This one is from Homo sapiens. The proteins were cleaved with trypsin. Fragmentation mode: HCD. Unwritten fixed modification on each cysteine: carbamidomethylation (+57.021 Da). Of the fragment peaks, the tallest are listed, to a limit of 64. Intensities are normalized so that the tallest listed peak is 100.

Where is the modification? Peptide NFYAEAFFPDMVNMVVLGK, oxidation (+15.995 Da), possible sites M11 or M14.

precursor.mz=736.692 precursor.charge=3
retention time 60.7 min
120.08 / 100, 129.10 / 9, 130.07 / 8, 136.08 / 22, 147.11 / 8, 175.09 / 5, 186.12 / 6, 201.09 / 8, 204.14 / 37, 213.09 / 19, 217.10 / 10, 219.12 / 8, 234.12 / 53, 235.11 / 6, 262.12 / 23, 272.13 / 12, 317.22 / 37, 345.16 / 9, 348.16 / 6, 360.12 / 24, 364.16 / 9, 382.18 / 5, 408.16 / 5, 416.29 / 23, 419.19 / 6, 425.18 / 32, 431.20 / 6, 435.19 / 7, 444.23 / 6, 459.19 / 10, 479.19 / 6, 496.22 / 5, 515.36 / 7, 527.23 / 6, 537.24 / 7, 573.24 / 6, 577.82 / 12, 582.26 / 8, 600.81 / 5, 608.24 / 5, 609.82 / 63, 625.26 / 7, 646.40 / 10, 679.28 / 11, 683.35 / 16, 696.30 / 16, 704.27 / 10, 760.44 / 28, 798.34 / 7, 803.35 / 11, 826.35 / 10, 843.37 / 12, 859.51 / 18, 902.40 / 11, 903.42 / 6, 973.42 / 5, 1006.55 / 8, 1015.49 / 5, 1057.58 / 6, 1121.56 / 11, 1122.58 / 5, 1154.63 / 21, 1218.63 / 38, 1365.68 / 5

Assigned site M11: NFYAEAFFPDM(+15.99)VNMVVLGK. It is M11, and not M14, that fits y(6) at 646.40, y(7) at 760.44 and y(8) at 859.51.

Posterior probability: 0.99
Peak identities:
120.08 → Imm-F
129.10 → y(1)-H2O
136.08 → Imm-Y
147.11 → y(1)
186.12 → y(2)-H2O
201.09 → int. AE
204.14 → y(2)
213.09 → int. PD
219.12 → int. AF
234.12 → a(2)
235.11 → int. YA
262.12 → b(2)
272.13 → int. AEA
317.22 → y(3)
345.16 → int. VNM
348.16 → int. EAF
360.12 → int. PDM(+15.99)
382.18 → int. FYA
408.16 → b(3)-NH3
416.29 → y(4)
419.19 → int. AEAF
425.18 → b(3)
435.19 → int. YAEA
444.23 → int. VNMV
459.19 → int. PDM(+15.99)V
479.19 → b(4)-NH3
496.22 → b(4)
515.36 → y(5)
573.24 → int. PDM(+15.99)VN
577.82 → y(11)-CH4SO(2+)
600.81 → y(11)-H2O(2+)
608.24 → b(5)-NH3
609.82 → y(11)(2+)
625.26 → b(5)
646.40 → y(6)
679.28 → b(6)-NH3
683.35 → y(12)(2+)
696.30 → b(6)
704.27 → int. PDM(+15.99)VNM
760.44 → y(7)
826.35 → b(7)-NH3
843.37 → b(7)
859.51 → y(8)
973.42 → b(8)-NH3
1006.55 → y(9)
1057.58 → y(10)-CH4SO
1154.63 → y(11)-CH4SO
1218.63 → y(11)